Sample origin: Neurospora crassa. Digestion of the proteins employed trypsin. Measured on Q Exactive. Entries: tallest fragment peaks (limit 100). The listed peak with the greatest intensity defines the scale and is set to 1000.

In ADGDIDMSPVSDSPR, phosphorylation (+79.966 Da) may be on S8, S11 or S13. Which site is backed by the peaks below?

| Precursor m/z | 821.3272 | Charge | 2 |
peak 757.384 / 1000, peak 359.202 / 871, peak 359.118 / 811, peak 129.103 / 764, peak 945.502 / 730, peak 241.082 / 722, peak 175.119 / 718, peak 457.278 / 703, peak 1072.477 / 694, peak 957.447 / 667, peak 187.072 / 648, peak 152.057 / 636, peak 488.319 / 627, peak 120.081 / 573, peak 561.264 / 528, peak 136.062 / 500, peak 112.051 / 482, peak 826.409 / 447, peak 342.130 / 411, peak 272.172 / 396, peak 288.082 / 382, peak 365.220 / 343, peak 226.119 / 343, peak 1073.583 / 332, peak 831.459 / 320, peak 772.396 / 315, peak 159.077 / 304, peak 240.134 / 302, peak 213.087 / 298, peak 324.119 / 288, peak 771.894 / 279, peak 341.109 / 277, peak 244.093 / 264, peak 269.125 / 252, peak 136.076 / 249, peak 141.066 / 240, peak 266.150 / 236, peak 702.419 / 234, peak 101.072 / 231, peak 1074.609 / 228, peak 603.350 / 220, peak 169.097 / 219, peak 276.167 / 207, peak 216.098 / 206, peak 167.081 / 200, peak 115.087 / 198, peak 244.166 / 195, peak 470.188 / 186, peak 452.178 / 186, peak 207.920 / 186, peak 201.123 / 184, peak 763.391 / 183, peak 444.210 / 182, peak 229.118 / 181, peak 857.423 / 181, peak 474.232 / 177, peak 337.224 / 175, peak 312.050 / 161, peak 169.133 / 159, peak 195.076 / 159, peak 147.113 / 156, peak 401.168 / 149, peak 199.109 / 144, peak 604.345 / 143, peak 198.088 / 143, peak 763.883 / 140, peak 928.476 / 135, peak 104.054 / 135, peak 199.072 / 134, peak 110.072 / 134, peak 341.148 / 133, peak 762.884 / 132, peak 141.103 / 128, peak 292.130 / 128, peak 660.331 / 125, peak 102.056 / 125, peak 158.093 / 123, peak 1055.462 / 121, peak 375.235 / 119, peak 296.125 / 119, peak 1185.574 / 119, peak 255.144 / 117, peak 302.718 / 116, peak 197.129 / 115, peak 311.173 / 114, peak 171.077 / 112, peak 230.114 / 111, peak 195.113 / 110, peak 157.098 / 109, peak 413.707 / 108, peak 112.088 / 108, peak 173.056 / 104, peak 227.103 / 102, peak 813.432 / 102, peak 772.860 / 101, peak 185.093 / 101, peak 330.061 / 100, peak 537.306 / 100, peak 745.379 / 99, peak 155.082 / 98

Ion(s) y5 at 561.264, y6 at 660.331 and y7 at 757.384: match for S8, no match for S11. The observation of y3 at 359.202, y5 at 561.264 and y7 at 757.384 is consistent with S8 and inconsistent with S13. Modification site S8, peptide ADGDIDMS[+79.9663]PVSDSPR.

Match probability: 0.99
Fragment annotation: y7 757.384, y3 359.202, b4 359.118, y1 175.119, y10-H3PO4 1072.477, y9-H3PO4 957.447, b2 187.072, y5 561.264, y8-H3PO4 826.409, y2 272.172, DGD internal 288.082, a2 159.077, b4-H2O 341.109, b3 244.093, a3 216.098, y4 474.232, DGDI internal 401.168, imm(M) 104.054, y6 660.331, y1-NH3 158.093, y2-NH3 255.144, y8-H3PO4^2+ 413.707, imm(R-NH3) 112.088